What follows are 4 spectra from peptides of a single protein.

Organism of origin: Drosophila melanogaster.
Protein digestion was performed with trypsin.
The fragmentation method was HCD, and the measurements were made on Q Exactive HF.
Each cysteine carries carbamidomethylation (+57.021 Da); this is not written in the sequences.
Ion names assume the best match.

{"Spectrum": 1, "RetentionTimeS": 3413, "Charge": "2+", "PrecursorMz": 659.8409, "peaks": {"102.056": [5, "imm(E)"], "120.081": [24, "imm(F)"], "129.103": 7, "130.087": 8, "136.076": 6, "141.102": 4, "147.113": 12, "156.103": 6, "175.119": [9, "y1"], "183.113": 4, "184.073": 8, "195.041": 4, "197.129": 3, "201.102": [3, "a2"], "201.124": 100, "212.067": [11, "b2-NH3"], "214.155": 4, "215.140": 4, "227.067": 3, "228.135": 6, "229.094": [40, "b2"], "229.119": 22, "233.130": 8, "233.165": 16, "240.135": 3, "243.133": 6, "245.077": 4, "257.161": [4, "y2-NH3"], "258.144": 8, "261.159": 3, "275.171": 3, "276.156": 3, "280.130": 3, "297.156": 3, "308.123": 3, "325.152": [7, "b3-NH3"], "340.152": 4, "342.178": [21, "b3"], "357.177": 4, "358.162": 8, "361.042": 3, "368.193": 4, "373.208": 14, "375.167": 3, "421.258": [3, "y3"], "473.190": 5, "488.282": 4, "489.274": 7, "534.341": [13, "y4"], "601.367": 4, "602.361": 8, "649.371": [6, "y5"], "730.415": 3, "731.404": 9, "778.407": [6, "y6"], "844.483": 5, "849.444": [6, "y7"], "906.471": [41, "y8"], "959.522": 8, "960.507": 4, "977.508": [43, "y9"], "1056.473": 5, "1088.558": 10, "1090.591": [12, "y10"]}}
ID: NNLAGAEDLFVR
Conf.: 99%
Close rivals: none
Likely also present: DIEDLELNVQK/2 at m/z 658.34, with 147.113 y1 | 229.119 b2 | 275.171 y2 | 358.162 b3 | 473.190 b4 | 488.282 y4 | 601.367 y5 | 730.415 y6

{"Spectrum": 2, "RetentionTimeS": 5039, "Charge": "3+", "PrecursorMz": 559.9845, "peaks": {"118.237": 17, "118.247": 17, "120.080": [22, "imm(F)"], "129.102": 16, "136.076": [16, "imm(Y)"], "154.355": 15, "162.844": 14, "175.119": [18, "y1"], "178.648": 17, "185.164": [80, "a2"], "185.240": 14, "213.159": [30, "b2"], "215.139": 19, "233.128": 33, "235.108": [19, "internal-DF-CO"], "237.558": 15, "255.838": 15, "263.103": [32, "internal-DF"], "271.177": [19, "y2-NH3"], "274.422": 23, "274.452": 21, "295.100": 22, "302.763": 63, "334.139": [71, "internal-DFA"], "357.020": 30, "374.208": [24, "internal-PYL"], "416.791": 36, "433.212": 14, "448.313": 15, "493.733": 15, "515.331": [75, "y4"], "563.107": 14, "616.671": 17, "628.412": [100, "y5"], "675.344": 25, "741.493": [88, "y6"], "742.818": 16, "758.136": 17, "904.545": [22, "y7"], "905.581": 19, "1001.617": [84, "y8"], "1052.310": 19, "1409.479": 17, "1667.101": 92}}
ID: IVDFAMPYLIQVLR
Conf.: 99%
Close rivals: none

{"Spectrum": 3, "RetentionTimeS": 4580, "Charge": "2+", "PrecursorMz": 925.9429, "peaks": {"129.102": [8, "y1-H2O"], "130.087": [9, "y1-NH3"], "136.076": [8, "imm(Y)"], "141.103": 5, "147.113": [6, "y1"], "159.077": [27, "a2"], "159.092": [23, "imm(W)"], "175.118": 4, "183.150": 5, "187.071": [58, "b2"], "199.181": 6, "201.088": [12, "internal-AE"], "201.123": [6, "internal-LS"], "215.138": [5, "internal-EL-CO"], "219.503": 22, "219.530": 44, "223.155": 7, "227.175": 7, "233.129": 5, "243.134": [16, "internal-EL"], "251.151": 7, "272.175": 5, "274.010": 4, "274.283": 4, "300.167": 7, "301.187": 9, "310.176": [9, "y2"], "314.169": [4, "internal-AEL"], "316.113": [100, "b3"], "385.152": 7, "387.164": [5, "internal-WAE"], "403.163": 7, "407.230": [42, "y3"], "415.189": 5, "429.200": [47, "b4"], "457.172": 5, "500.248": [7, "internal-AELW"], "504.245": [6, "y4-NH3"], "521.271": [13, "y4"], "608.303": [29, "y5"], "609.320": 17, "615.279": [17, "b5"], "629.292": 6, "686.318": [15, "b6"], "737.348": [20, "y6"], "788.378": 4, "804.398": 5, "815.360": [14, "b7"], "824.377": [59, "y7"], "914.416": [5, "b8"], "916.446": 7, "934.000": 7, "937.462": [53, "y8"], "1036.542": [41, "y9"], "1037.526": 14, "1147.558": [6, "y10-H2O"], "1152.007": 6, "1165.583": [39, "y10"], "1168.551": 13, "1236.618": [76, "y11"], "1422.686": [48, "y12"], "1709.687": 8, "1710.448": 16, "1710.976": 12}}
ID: DAELWAEVLSESNPYK
Conf.: 99%
Close rivals: none

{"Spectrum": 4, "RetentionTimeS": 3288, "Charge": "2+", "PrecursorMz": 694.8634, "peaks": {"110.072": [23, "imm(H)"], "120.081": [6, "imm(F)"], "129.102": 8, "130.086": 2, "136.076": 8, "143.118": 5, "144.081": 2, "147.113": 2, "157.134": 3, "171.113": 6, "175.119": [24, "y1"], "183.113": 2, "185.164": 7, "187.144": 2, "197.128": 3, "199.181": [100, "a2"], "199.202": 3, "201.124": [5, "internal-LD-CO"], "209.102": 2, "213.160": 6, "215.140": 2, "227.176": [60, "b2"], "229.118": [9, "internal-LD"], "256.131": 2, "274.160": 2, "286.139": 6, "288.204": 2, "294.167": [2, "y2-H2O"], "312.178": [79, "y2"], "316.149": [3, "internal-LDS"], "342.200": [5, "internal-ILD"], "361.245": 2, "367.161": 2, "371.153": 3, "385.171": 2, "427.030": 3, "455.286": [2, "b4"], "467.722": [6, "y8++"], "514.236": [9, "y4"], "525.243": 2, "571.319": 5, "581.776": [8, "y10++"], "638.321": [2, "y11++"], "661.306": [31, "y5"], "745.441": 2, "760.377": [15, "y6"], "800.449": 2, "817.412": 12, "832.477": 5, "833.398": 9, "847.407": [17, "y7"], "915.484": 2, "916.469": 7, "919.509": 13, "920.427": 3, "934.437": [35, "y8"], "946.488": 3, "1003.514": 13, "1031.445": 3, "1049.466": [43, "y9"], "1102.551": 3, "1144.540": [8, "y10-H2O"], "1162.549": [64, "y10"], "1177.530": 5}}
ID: IILDSSVFSDHR
Conf.: 99%
Close rivals: none

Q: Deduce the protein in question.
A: Clathrin heavy chain (Chc, P29742).